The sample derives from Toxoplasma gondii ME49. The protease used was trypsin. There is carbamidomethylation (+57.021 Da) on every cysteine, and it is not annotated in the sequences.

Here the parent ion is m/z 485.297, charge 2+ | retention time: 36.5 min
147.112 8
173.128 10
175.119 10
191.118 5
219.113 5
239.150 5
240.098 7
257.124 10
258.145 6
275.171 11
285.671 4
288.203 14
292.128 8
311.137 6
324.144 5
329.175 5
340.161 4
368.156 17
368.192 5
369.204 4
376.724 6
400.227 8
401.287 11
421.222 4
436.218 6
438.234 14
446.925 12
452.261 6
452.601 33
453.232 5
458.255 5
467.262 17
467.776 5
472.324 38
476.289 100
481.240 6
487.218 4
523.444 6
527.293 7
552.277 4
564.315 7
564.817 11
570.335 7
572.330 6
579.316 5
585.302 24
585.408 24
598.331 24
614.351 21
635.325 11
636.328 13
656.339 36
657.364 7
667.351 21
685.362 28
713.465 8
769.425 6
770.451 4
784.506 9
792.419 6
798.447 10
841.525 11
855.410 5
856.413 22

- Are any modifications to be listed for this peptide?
  Negative.

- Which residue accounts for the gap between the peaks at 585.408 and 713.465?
  The interval measures 128.057 and matches glutamine (Q), residue mass 128.059.

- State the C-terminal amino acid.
  The residue is arginine (R).

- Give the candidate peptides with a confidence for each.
  QGAQLAILR [99%]

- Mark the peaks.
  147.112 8 none
173.128 10 none
175.119 10 y1
191.118 5 none
219.113 5 none
239.150 5 none
240.098 7 b3-NH3
257.124 10 b3
258.145 6 none
275.171 11 none
285.671 4 none
288.203 14 y2
292.128 8 none
311.137 6 none
324.144 5 none
329.175 5 none
340.161 4 none
368.156 17 b4-NH3
368.192 5 none
369.204 4 none
376.724 6 none
400.227 8 none
401.287 11 y3
421.222 4 none
436.218 6 none
438.234 14 none
446.925 12 none
452.261 6 none
452.601 33 none
453.232 5 none
458.255 5 none
467.262 17 none
467.776 5 none
472.324 38 y4
476.289 100 prec-H2O++
481.240 6 b5-NH3
487.218 4 none
523.444 6 none
527.293 7 none
552.277 4 b6-NH3
564.315 7 none
564.817 11 none
570.335 7 none
572.330 6 none
579.316 5 none
585.302 24 none
585.408 24 y5
598.331 24 none
614.351 21 none
635.325 11 none
636.328 13 none
656.339 36 none
657.364 7 none
667.351 21 none
685.362 28 none
713.465 8 y6
769.425 6 none
770.451 4 none
784.506 9 y7
792.419 6 none
798.447 10 none
841.525 11 y8
855.410 5 none
856.413 22 none

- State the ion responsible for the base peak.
  The ion observed at m/z 476.289 is prec-H2O++. It represents the whole peptide after loss of water.

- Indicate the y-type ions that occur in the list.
  y1, y2, y3, y4, y5, y6, y7 and y8.

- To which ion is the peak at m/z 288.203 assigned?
  m/z 288.203 is assigned as y2, that is, the last 2 residues (LR), charge 1+.

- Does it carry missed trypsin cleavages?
  Count: 0.